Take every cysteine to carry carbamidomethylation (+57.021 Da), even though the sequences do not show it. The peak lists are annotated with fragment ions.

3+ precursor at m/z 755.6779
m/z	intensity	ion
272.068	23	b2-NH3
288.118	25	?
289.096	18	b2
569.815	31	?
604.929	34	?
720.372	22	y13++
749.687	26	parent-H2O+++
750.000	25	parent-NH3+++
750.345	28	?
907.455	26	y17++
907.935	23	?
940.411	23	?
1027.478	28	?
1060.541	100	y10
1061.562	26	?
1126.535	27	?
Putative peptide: QCYGTSEIEHPGSLMVATER [0.60]
Observed mass: 2264.012 Da

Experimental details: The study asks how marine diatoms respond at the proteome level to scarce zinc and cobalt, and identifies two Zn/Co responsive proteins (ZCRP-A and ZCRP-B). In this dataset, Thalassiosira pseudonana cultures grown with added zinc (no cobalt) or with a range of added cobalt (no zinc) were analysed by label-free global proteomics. Sample details: organism: Thalassiosira pseudonana; strain: CCMP1335; material: whole cells; treatment: zinc added (no cobalt); time: log phase; medium: EDTA-buffered trace metal seawater medium. Proteins were digested with trypsin. Acquisition instrument: Q Exactive.